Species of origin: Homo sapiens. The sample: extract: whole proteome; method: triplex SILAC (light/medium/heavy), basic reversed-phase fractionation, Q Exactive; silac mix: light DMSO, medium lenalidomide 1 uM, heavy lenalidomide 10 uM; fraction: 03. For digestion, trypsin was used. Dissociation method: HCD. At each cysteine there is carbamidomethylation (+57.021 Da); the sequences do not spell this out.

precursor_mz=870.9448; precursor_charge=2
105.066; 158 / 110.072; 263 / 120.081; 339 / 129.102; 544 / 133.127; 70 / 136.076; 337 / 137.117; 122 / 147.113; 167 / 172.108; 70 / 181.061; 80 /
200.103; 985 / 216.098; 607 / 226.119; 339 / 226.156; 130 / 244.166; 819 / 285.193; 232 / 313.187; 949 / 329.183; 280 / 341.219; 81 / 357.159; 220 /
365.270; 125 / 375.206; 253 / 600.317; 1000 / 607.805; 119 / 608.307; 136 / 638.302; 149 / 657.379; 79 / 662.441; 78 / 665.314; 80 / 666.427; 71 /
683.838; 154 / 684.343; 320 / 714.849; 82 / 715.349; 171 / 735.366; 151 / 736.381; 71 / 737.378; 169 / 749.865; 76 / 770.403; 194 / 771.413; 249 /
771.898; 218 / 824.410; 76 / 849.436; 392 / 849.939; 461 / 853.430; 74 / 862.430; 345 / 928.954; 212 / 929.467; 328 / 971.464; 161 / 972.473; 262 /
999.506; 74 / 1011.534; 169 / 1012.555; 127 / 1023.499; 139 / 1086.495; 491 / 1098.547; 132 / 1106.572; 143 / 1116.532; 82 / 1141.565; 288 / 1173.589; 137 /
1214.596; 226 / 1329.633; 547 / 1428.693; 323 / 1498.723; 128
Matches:
* (+43.01)-GVIVDKDFSHPQMPK | 0.99
PTMs: carbamylation on the N-terminus; Formula: C77H121N21O23S; Calculated mass: 1739.8665 Da; Precursor mass error: +4.9 ppm; Explained intensity: 60%; Backbone bonds with an ion: 12 of 14; Source protein: T-complex protein 1 subunit epsilon (CCT5, P48643); Protein positions: 227-241; Organism: Homo sapiens; Stretches of unproven order: G1-V2, P11-Q12
Peak identities: Imm-H 110.07, Imm-F 120.08, y(1)-H2O 129.10, y(1) 147.11, a(2) 172.11, b(2) 200.10, int(PQ) 226.12, y(2)-H2O 226.16, y(2) 244.17, a(3) 285.19, b(3) 313.19, int(PQM) 357.16, y(3) 375.21, y(5) 600.32, y(10)²⁺ 607.81, y(10)²⁺+i 608.31, y(11)²⁺ 665.31, b(12)²⁺ 683.84, y(12)²⁺ 714.85, y(6) 737.38, b(7) 770.40, y(7) 824.41, precursor-NH3²⁺ 862.43, y(8) 971.46, y(9) 1086.50, b(10) 1141.57, y(10) 1214.60, y(11) 1329.63, y(12) 1428.69